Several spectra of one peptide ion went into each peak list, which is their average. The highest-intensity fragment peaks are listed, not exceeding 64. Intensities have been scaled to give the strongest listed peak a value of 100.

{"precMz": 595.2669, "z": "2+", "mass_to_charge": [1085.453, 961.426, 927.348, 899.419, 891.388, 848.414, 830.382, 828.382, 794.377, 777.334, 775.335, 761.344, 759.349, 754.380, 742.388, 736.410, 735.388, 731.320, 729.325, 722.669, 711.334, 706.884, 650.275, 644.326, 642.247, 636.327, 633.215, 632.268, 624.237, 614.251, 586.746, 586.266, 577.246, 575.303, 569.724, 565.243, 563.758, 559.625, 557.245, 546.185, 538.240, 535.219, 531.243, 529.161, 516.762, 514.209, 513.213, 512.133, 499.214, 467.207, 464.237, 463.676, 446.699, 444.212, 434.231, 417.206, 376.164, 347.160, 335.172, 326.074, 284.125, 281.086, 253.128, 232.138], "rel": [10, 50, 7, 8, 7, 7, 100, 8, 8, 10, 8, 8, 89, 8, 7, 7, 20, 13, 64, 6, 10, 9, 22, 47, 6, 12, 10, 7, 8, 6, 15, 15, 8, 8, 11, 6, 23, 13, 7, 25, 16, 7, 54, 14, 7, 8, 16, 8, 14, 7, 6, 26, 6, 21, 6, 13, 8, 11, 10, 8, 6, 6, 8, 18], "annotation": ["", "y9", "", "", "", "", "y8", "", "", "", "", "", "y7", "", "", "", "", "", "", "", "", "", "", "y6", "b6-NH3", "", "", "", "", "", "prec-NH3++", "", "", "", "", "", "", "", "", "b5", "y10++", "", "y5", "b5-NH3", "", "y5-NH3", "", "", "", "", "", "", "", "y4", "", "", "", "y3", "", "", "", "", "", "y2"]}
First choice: NNMADISPN(deam)GR
Match confidence: confident, 99%
Explained intensity: 47%
Backbone bonds with an ion: 9 of 10
Residues the ladder does not order: G10-R11

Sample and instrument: The sample analysed here came from Zea mays. The spectra were recorded with CID fragmentation.